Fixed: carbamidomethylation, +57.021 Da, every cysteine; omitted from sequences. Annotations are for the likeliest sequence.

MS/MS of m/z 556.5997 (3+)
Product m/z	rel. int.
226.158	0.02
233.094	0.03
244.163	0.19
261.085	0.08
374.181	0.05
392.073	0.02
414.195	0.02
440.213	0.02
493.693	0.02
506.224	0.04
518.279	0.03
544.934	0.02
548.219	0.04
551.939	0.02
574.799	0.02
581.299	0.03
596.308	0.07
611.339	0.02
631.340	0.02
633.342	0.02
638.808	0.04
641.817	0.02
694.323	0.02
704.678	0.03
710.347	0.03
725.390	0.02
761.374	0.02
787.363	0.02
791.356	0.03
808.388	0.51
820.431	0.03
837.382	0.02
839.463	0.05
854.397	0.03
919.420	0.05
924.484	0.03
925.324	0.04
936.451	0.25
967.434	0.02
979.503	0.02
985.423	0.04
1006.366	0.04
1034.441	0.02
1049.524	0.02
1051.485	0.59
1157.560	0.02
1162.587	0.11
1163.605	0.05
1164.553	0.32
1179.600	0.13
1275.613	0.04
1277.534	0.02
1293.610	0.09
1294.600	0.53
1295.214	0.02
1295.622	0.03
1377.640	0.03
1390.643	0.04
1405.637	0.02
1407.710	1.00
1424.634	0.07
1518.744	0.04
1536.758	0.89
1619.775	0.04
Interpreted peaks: 1407.710 is y12, 1536.758 is y13, 244.163 is y2, 1179.600 is y10, 1162.587 is y10-NH3, 261.085 is b2, 1424.634 is b12, 839.463 is y7, 1518.744 is y13-H2O, 638.808 is y11-H2O^2, 985.423 is b8, 233.094 is a2, 581.299 is y10-H2O^2, 440.213 is internal-PQVD
Leading candidate: MEIDQPDRPQVDPK (99%)
Theoretical neutral mass: 1666.7985 Da | Error: -12.7 ppm | Backbone bonds with an ion: 6 of 13 | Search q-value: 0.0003 | From protein: RRM domain-containing protein (PDIGIT_LOCUS7936, A0A9W4XRI2) | Protein's organism: Periconia digitata | Neutral mass: 1666.777 Da

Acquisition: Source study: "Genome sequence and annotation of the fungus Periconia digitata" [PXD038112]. Source organism: Periconia digitata. Conditions of this sample: strain: Y3 (CNCM I-4278); material: mycelium. The proteins were cleaved with trypsin. Measurements were performed with timsTOF Pro as the instrument.